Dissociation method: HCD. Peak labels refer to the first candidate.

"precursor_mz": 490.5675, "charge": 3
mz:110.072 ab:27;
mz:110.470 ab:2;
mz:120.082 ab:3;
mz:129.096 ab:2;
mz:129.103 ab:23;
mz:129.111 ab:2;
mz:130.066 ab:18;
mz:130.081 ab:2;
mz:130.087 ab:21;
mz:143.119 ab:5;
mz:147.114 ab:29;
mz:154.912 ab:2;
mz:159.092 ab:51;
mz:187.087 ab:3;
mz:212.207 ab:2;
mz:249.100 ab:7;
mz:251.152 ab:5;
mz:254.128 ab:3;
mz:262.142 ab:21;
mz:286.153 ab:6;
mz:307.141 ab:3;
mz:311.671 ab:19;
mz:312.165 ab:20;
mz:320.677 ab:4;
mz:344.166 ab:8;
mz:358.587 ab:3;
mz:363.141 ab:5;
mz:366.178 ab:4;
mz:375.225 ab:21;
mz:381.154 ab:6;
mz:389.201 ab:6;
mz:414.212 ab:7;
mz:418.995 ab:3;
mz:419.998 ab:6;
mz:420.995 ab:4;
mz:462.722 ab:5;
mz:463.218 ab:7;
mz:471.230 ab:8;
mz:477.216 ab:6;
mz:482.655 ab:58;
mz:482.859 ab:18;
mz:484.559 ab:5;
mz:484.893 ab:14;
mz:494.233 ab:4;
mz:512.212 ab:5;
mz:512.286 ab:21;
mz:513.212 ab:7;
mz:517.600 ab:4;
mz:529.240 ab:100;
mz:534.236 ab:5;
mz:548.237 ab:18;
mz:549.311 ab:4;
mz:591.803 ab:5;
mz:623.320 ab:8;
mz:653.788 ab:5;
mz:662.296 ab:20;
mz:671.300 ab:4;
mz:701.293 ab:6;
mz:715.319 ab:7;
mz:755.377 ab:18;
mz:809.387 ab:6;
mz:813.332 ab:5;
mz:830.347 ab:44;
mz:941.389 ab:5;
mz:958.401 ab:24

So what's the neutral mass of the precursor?
Subtract 1.00728 from the m/z and multiply the result by 3: 1468.681 Da.

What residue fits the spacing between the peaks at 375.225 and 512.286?
The gap amounts to 137.061; the matching residue is histidine (H) at residue mass 137.059.

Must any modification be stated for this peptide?
The answer is no.

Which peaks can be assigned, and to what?
147.114 = y1; 262.142 = y2; 375.225 = y3; 512.286 = y4; 320.677 = y5²⁺; 755.377 = y6; 471.230 = y7²⁺; 286.153 = b2; 414.212 = b3; 529.240 = b4; 715.319 = b5; 830.347 = b6; 958.401 = b7; 548.237 = b8²⁺; 662.296 = b10²⁺; 129.103 = y1-H2O; 130.087 = y1-NH3; 623.320 = y5-NH3; 311.671 = y5-H2O²⁺; 312.165 = y5-NH3²⁺; 462.722 = y7-NH3²⁺; 512.212 = b4-NH3; 941.389 = b7-NH3; 484.559 = parent-H2O³⁺; 484.893 = parent-NH3³⁺; 251.152 = int HL; 366.178 = int HLD; 381.154 = int DQH; 110.072 = Imm-H; 159.092 = Imm-W

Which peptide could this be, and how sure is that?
{"REQDWDQHLDK": 0.99}

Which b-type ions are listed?
b2, b3, b4, b5, b6, b7, b8 and b10.

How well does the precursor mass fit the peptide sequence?
Calculated m/z: 490.5638; error: +7.6 ppm.

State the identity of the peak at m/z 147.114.
What appears at m/z 147.114 is y1, namely the last residue (K), charge 1+.